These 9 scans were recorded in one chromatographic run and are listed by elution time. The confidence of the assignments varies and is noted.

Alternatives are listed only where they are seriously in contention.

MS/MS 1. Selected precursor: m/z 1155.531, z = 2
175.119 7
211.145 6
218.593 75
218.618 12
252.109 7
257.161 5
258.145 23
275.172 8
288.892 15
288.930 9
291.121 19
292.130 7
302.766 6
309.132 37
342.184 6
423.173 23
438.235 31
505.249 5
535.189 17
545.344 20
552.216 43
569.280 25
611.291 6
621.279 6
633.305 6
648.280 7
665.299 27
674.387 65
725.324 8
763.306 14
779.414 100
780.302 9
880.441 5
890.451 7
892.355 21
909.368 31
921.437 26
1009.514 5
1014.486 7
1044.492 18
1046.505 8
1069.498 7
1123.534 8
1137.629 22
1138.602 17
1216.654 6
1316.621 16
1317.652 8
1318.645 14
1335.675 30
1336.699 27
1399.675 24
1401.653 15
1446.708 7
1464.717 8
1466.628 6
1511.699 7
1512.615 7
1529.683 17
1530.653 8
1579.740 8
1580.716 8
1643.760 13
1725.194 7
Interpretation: NGHNEIDEPM(+15.99)FTQPLMYQK at M+2 [99%]
PTMs: oxidation on M10; Molecular formula: C100H150N26O33S2; Share of listed intensity explained: 53%; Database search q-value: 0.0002
Matched peaks: {"int(PL)": 211.145, "int(HN)": 252.109, "y2-H2O": 257.161, "y2-NH3": 258.145, "y2": 275.172, "b3-H2O": 291.121, "int(YQ)": 292.130, "b3": 309.132, "int(PLM)": 342.184, "b4": 423.173, "y3": 438.235, "int(PLMY)": 505.249, "b5-NH3": 535.189, "b5": 552.216, "y4": 569.280, "int(PLMYQ)": 633.305, "b6-NH3": 648.280, "b6": 665.299, "b7-NH3": 763.306, "y6": 779.414, "y7-NH3": 890.451, "b8-NH3": 892.355, "b8": 909.368, "y11-CH4SO": 1335.675, "y11": 1399.675, "y12-CH4SO": 1464.717, "y12-NH3": 1511.699, "b13-NH3": 1512.615, "y13-CH4SO": 1579.740, "y13": 1643.760}

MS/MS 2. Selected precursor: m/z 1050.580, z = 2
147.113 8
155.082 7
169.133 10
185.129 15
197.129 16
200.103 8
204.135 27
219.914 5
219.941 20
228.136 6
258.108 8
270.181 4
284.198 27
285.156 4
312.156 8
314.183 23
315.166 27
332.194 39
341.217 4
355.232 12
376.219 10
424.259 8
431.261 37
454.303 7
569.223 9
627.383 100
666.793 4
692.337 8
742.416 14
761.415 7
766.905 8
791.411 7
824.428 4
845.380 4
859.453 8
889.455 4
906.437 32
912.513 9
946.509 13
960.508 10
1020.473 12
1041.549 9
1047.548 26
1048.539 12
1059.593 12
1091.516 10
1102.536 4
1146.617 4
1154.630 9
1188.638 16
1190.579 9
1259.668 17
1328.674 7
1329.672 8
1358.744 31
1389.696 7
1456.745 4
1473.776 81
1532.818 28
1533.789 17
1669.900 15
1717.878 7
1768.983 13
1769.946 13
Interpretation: LAVVANPSH(+57.02)LEAVDPVVQGK [70%]; none of these [30%]
Matched peaks: {"y1": 147.113, "int(PV-CO)": 169.133, "b2": 185.129, "int(PV)": 197.129, "y2": 204.135, "int(VQ)": 228.136, "int(AVV)": 270.181, "b3": 284.198, "int(VAN)": 285.156, "int(VDP)": 312.156, "y3-H2O": 314.183, "y3-NH3": 315.166, "y3": 332.194, "int(AVVA)": 341.217, "int(PVVQ)": 424.259, "y4": 431.261, "b5": 454.303, "y6": 627.383, "int(PSH(+57.02)LEA)": 692.337, "y7": 742.416, "y14++": 766.905, "y16++": 859.453, "y9": 912.513, "b9": 946.509, "y10": 1041.549, "b10": 1059.593, "y11": 1154.630, "b11": 1188.638, "b12": 1259.668, "b13": 1358.744, "b14-NH3": 1456.745, "b14": 1473.776, "y14": 1532.818, "b16": 1669.900, "y16": 1717.878, "b17": 1768.983}

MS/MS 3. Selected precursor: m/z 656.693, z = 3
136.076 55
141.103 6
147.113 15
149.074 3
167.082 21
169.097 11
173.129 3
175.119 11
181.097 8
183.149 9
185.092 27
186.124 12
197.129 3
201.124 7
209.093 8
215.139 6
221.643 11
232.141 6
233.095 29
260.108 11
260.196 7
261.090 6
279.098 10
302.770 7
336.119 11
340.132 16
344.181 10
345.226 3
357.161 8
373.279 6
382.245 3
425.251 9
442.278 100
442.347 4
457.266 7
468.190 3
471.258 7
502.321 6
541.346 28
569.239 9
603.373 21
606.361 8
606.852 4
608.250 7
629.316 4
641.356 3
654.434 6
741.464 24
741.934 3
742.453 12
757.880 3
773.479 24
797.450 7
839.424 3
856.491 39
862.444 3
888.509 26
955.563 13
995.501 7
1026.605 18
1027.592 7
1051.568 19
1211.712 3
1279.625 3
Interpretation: EPMQTGIK(+57.02)AVDSLVPIGR [90%]
PTMs: carbamidomethylation on K8; Molecular formula: C85H146N24O27S; Share of listed intensity explained: 47%; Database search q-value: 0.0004
Matched peaks: {"int(SL-CO)": 173.129, "y1": 175.119, "int(VP)": 197.129, "int(SL)": 201.124, "b2-H2O": 209.093, "y4++": 221.643, "y2": 232.141, "int(MQ)": 260.108, "b3-H2O": 340.132, "y3": 345.226, "int(PMQ)": 357.161, "y4-NH3": 425.251, "y4": 442.278, "b4-H2O": 468.190, "int(K(+57.02)AVD)": 471.258, "y5": 541.346, "b5-H2O": 569.239, "y11++": 606.361, "y6": 654.434, "y7": 741.464, "y14++": 741.934, "y15-NH3++": 797.450, "y8": 856.491, "y9": 955.563, "b9-H2O": 995.501, "y10": 1026.605, "y11": 1211.712}

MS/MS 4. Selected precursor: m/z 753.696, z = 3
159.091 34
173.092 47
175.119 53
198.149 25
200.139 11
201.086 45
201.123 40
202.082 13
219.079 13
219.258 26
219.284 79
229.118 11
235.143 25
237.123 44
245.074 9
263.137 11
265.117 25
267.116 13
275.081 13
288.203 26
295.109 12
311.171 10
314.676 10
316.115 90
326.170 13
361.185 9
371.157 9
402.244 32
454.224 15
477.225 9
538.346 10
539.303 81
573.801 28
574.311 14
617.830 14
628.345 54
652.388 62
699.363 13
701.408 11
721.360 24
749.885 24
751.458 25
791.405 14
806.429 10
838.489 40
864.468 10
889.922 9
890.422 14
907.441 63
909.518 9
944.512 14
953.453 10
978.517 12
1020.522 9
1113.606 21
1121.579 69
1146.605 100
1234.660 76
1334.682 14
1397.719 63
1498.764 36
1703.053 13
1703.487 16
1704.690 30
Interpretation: AEDMSNLTYLN(-17.03)DASVLHNLR [75%]; none of these [25%]
Matched peaks: {"a2": 173.092, "y1": 175.119, "b2": 201.086, "int(SN)": 202.082, "int(MS)": 219.079, "int(TY-CO)": 237.123, "int(ED)": 245.074, "int(TY)": 265.117, "y2": 288.203, "b3": 316.115, "y3": 402.244, "y4": 539.303, "y11++": 617.830, "y5": 652.388, "y12++": 699.363, "y13++": 749.885, "y6": 751.458, "y14++": 806.429, "y7": 838.489, "y8": 909.518, "y10": 1121.579, "y11": 1234.660, "y12": 1397.719, "y13": 1498.764}

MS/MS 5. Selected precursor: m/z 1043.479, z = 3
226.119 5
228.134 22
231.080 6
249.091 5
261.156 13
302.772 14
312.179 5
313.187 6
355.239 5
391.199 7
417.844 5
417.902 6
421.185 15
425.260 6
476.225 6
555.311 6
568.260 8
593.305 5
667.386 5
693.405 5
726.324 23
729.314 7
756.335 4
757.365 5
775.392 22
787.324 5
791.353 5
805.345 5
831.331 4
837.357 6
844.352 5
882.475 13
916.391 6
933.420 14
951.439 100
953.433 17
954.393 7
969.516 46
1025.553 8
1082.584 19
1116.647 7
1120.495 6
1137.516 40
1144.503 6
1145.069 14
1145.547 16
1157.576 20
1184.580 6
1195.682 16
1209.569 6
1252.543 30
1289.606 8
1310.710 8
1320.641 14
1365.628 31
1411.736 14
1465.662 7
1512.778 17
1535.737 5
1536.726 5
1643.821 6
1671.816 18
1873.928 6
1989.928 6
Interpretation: NIYC(+57.02)C(+57.02)GAGTAADTEMTTDLISSQLELHR at M+1 [99%]
PTMs: carbamidomethylation on C4 and carbamidomethylation on C5; Molecular formula: C128H207N37O48S3; Share of listed intensity explained: 26%; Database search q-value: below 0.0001
Matched peaks: {"b2": 228.134, "y2": 312.179, "b3": 391.199, "y3": 425.260, "y5": 667.386, "y7": 882.475, "y8": 969.516, "y9": 1082.584, "y21++": 1145.069, "y10": 1195.682, "y11": 1310.710, "y12": 1411.736, "y13": 1512.778, "y14": 1643.821, "y16": 1873.928}

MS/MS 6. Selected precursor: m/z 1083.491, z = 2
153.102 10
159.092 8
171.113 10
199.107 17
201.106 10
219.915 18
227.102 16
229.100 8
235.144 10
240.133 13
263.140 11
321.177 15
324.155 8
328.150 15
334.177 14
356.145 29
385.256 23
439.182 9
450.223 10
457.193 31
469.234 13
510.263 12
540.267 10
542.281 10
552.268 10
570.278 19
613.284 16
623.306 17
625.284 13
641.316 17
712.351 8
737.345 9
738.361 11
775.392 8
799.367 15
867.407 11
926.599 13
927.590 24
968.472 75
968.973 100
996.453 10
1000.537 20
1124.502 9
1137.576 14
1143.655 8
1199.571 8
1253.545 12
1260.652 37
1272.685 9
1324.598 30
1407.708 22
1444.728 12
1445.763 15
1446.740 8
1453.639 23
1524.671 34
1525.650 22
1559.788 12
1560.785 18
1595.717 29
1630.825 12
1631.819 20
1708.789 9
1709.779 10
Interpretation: TPEELAAEAEQEELDDFTK at M+1 [99%]
PTMs: none; Molecular formula: C92H141N21O39; Share of listed intensity explained: 38%; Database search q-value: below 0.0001
Matched peaks: {"a2": 171.113, "b2": 199.107, "b3": 328.150, "int(PEE)": 356.145, "b4-H2O": 439.182, "b4": 457.193, "y4": 510.263, "int(PEELA)": 540.267, "a5": 542.281, "b5-H2O": 552.268, "b5": 570.278, "b6-H2O": 623.306, "y5": 625.284, "b6": 641.316, "b7": 712.351, "y6": 738.361, "y7": 867.407, "y8": 996.453, "y9": 1124.502, "y10": 1253.545, "y11": 1324.598, "y12": 1453.639, "y13": 1524.671, "y14": 1595.717, "y15": 1708.789, "y15 iso1": 1709.779}

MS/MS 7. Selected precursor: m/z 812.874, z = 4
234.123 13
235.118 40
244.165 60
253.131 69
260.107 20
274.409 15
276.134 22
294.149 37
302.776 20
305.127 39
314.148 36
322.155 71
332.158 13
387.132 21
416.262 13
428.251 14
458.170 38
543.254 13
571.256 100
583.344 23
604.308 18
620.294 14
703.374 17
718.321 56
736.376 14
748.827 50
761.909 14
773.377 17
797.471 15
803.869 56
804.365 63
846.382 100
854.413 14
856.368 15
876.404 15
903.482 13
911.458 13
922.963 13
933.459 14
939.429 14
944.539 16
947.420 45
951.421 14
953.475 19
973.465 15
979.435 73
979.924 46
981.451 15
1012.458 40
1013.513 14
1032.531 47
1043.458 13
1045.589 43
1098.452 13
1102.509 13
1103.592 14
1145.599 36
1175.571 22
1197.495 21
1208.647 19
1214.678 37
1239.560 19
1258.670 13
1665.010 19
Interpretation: C(+57.02)PEALFQPSFLGMEAC(+57.02)GIHETTYNSIM(+15.99)K at M+1 [90%]
PTMs: carbamidomethylation on C1, carbamidomethylation on C16 and oxidation on M27; Molecular formula: C141H215N35O45S4; Share of listed intensity explained: 35%; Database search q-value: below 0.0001
Matched peaks: {"y2": 294.149, "int(PSF-H2O)": 314.148, "int(PSF)": 332.158, "b3": 387.132, "b4": 458.170, "y9-NH3++": 543.254, "b5": 571.256, "y10++": 620.294, "b6": 718.321, "b7": 846.382, "y7-H2O": 854.413, "y15-H2O++": 876.404, "y8": 973.465, "y17++": 979.435, "b9-H2O": 1012.458, "y9": 1102.509, "y10-CH4SO": 1175.571, "y10": 1239.560}

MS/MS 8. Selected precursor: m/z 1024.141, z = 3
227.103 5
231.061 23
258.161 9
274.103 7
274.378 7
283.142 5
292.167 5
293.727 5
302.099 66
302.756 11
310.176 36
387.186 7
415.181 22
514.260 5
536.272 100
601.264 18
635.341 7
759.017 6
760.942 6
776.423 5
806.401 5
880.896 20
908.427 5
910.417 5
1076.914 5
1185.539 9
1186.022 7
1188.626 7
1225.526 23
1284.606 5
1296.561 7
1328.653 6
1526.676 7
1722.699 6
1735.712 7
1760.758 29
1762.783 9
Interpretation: DDAIWVVEFYAPWC(+57.02)GHC(+57.02)QSLVPEYK at M+1 [90%]
PTMs: carbamidomethylation on C14 and carbamidomethylation on C17; Molecular formula: C142H197N33O40S2; Share of listed intensity explained: 63%; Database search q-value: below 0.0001
Matched peaks: {"int(PE)": 227.103, "b2": 231.061, "a3": 274.103, "y2-H2O": 292.167, "b3": 302.099, "y2": 310.176, "a4": 387.186, "b4": 415.181, "y4": 536.272, "b5": 601.264, "y5": 635.341, "y14++": 880.896, "y19++": 1185.539}

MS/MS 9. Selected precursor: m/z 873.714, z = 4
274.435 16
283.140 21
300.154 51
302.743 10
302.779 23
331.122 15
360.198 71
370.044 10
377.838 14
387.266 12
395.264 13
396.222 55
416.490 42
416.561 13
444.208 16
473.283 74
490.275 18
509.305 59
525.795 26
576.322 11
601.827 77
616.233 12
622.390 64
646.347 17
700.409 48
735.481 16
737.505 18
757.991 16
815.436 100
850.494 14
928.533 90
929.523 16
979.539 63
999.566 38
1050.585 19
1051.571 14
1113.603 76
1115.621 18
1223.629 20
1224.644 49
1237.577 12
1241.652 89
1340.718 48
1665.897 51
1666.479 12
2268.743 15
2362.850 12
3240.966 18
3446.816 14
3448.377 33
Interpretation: NPAILILDEATSALDAVSENLVQNALDNLIQGR at M+1 [60%]; NPAILILDEATSALDAVSEN(+0.98)LVQNALDNLIQGR [35%]
A deamidated peptide is hard to tell from a heavier isotope of the unmodified one.
Matched peaks under the best match: {"b3": 283.140, "int(ALD)": 300.154, "int(SEN)": 331.122, "y3": 360.198, "int(PAIL)": 395.264, "b4": 396.222, "int(SENL)": 444.208, "y4": 473.283, "b5": 509.305, "b6": 622.390, "y6": 700.409, "b7": 735.481, "y7": 815.436, "b8": 850.494, "y8": 928.533, "b9": 979.539, "y9": 999.566, "b10": 1050.585, "y10": 1113.603, "y11-H2O": 1223.629, "y11-NH3": 1224.644, "y11": 1241.652, "y12": 1340.718}

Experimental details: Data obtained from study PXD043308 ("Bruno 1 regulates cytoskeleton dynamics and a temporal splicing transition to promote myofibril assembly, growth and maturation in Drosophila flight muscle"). Species sampled: Drosophila melanogaster. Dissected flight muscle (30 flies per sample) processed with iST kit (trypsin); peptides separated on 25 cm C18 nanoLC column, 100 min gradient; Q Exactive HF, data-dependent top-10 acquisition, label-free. The sample: material: flight muscle. The proteins underwent trypsin digestion. Instrument used: Q Exactive HF. Fragmentation used: HCD.